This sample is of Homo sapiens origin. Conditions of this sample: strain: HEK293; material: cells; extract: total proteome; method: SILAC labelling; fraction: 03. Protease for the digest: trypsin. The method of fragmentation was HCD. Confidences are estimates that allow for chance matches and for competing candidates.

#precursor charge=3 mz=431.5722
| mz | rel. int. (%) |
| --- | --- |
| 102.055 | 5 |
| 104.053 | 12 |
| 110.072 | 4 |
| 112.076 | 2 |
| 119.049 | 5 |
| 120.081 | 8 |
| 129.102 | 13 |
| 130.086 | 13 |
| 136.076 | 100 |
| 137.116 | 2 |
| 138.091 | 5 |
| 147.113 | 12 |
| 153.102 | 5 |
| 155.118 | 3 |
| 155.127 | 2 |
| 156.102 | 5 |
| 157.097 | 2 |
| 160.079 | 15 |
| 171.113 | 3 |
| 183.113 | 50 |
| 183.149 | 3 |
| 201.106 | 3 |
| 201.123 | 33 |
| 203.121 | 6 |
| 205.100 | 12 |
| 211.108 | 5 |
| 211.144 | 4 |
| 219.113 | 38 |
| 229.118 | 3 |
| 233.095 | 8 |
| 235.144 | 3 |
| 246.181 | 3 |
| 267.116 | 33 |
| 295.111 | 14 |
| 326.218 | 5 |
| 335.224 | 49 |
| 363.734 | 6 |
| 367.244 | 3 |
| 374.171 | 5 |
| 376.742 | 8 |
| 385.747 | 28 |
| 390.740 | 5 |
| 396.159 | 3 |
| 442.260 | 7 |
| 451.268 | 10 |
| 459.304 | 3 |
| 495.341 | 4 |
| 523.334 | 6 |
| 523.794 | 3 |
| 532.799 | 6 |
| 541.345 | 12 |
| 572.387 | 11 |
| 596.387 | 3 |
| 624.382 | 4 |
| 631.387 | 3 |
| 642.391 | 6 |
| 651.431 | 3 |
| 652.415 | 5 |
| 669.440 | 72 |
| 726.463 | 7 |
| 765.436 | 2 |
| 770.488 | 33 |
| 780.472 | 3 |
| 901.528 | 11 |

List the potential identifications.
1) EVYMTPLRGVK | very high

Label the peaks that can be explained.
136.076: Y immonium, 669.440: y6, 335.224: y6++, 201.123: a2, 267.116: internal YM-CO, 770.488: y7, 385.747: y7++, 295.111: internal YM, 129.102: y1-H2O, 130.086: y1-NH3, 104.053: M immonium, 147.113: y1, 205.100: internal MT-CO, 901.528: y8, 572.387: y5, 451.268: y8++, 376.742: y7-H2O++, 233.095: internal MT, 442.260: y8-H2O++, 523.334: internal PLRGV, 532.799: y9++, 102.055: a1, 211.108: b2-H2O, 652.415: y6-NH3, 374.171: b3-H2O, 211.144: internal PL, 459.304: y4, 396.159: internal YMT, 229.118: b2, 246.181: y2, 367.244: internal PLR, 523.794: y9-H2O++, 183.149: internal PL-CO, 157.097: internal GV

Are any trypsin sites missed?
The peptide has 1, after R8.

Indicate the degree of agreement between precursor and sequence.
m/z (calc) = 431.5726; error = -0.8 ppm.